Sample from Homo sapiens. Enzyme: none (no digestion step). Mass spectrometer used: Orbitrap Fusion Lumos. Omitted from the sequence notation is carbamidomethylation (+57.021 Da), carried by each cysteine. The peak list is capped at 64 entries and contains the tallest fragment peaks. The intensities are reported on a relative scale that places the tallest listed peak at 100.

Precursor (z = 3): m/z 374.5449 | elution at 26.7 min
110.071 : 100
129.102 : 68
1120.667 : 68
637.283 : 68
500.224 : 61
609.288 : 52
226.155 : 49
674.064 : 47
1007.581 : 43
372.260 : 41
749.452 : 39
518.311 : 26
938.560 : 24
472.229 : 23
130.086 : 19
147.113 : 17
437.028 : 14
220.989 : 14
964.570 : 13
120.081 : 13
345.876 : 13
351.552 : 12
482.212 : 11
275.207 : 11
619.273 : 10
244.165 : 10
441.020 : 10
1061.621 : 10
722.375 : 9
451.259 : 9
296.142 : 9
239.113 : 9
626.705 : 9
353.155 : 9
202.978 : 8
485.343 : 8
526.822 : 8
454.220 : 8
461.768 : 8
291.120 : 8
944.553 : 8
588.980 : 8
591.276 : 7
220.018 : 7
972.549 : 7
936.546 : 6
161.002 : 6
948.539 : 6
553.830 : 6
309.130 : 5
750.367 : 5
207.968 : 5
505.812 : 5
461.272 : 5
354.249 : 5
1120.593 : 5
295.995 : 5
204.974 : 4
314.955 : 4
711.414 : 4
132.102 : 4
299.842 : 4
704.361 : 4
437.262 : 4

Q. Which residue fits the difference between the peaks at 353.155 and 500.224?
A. Subtraction gives 147.069, which matches the residue mass of phenylalanine (F) (147.068).

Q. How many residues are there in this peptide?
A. Residues: 9.

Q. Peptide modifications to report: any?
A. No, there is none to report.

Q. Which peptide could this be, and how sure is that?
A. HTNFHIPKK (confidence 99%)

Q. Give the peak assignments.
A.
147.113	y1+
275.207	y2+
372.260	y3+
485.343	y4+
239.113	b2+
353.155	b3+
500.224	b4+
637.283	b5+
750.367	b6+
129.102	y1-H2O+
130.086	y1-NH3+
354.249	y3-H2O+
482.212	b4-H2O+
619.273	b5-H2O+
472.229	a4+
609.288	a5+
722.375	a6+
110.071	imm H
120.081	imm F